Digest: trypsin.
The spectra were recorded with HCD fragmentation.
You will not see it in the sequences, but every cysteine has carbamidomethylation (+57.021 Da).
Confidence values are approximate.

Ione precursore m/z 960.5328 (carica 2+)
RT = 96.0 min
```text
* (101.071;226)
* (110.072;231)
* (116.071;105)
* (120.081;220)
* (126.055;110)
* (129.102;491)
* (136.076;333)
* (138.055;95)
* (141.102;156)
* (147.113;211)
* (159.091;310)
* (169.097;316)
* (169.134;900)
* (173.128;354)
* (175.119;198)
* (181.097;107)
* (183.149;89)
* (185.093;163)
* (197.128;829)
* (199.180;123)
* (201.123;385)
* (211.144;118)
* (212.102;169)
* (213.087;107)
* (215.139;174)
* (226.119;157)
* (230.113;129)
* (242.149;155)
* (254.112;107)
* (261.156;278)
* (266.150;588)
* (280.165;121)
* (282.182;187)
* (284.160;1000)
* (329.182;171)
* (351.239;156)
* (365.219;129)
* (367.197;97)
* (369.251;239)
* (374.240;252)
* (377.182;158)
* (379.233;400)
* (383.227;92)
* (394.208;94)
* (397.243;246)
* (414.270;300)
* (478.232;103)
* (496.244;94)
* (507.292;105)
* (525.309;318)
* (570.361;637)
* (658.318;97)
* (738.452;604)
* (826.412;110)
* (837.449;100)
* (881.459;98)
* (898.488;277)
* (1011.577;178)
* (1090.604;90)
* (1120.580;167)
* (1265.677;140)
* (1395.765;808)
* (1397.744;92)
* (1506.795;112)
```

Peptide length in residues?
Peptide length = 18 residues.

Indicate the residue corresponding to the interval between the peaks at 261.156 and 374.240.
The peaks are 113.084 apart, matching leucine or isoleucine (L/I) with residue mass 113.084.

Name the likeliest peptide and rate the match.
{"PVSIQPSSILCPAPVLNK": "99%"}

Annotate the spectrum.
immonium Q = 101.071 | y1-H2O = 129.102 | int(PA-CO) = 141.102 | y1 = 147.113 | int(PA) = 169.097 | a2 = 169.134 | int(SI-CO) = 173.128 | int(PS) = 185.093 | b2 = 197.128 | int(SI) = 201.123 | int(QP) = 226.119 | int(IQ) = 242.149 | y2 = 261.156 | b3-H2O = 266.150 | b3 = 284.160 | int(SIQ) = 329.182 | int(PAPV) = 365.219 | a4 = 369.251 | y3 = 374.240 | b4-H2O = 379.233 | b4 = 397.243 | b5-H2O = 507.292 | y5 = 570.361 | int(PSSILC) = 658.318 | y7 = 738.452 | y8-NH3 = 881.459 | y8 = 898.488 | y13 = 1395.765 | y14-NH3 = 1506.795

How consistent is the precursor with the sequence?
Compared with the calculated m/z (960.5348), the error amounts to -2.1 ppm.